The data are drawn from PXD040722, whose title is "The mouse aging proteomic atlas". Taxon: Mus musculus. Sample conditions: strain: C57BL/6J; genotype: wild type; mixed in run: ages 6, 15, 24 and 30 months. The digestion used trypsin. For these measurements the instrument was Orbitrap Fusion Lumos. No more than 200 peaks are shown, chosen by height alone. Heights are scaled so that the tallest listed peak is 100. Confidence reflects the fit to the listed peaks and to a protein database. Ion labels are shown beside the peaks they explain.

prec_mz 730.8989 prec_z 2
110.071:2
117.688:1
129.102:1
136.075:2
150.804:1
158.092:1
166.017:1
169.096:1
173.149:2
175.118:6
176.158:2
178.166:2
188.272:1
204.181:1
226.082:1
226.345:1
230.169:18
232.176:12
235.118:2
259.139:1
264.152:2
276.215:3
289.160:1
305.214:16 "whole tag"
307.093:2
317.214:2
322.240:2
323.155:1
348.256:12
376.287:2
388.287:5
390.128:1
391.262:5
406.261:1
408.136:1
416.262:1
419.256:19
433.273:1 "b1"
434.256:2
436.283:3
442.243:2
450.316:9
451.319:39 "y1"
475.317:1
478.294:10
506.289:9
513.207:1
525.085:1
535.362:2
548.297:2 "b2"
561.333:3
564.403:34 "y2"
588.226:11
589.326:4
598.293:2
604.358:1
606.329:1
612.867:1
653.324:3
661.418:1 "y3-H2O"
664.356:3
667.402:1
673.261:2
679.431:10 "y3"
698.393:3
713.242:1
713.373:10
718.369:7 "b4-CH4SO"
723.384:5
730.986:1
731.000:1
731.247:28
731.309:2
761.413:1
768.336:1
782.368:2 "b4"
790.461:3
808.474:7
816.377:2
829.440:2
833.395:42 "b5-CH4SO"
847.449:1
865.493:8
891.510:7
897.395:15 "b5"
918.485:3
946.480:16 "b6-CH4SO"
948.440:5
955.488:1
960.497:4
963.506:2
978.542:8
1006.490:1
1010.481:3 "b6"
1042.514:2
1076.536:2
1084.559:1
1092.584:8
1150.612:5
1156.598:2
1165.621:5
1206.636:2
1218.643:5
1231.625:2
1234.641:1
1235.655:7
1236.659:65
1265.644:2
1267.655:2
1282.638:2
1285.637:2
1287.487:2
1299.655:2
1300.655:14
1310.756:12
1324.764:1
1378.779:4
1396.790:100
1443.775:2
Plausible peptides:
1. (+304.21)-QDSM(+15.99)DLK(+304.21) | highly likely
Modified residues: a TMTpro tag on the N-terminus, oxidation on M4 and a TMTpro tag on K7
Molecular formula: C49[13C]14H107N11[15N]4O21S
Theoretical neutral mass: 1459.7838 Da
Precursor error: -0.4 ppm
Intensity explained: 25%
Backbone bonds with an ion: 5 of 6
Species: Mus musculus
Residues the ladder does not order: S3-M4